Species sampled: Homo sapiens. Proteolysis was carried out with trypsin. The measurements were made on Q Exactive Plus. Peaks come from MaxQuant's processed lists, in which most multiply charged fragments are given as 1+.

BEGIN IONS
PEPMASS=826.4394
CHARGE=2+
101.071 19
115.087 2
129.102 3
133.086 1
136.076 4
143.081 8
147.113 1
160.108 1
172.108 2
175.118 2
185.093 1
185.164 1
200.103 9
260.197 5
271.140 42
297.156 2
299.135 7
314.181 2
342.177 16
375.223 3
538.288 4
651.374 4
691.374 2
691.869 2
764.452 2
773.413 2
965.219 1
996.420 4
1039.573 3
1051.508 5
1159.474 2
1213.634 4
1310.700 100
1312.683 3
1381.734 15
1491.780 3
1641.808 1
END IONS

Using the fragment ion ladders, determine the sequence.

Neutral precursor mass: 1650.864 Da, from m/z 826.4394 at charge 2+.

y series read C-terminus first; origin at water plus a proton (19.018):
y1 147.113: +128.095 = K
y2 260.197: +113.084 = L/I
y3 375.223: +115.026 = D
y4 538.288: +163.065 = Y
y5 651.374: +113.086 = L/I
y6 764.452: +113.078 = L/I
y8 1039.573: +275.121 = possibly F + Q, or K + M(+15.99)
y? 1310.700: +271.127 = possibly D + R
y? 1381.734: +71.034 = A
Last y ion to whole peptide (MH+): 270.14 = possibly N + R

b ladder as read from the N-terminus, with a proton (1.007) as the base:
b2 143.081: +142.074 = a mass that would fit A + A
b3 271.140: +128.059 = Q
b4 342.177: +71.037 = A

Partial sequence: [142.074]QA[271.127][275.121]LLYDLK. Read L as L or I.

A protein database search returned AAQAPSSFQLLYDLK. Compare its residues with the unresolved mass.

142.074: AA, 142.074 by calculation
271.127: PSS, 271.117 by calculation
275.121: FQ, 275.127 by calculation
Calculated mass 1650.862 Da; observed 1650.864 Da.

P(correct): 99%
Fragment matches: 1310.700 = y11, 271.140 = b3, 101.071 = immonium Q, 342.177 = b4, 1381.734 = y12, 200.103 = int AQ, 143.081 = b2, 260.197 = y2, 651.374 = y5, 538.288 = y4, 136.076 = immonium Y, 129.102 = y1-H2O, 1039.573 = y8, 375.223 = y3, 1491.780 = y13-H2O, 314.181 = a4, 172.108 = int AQ-CO, 764.452 = y6, 691.869 = y12 2+ isotope, 297.156 = int QAP, 115.087 = a2, 691.374 = y12 2+, 147.113 = y1, 185.093 = int PS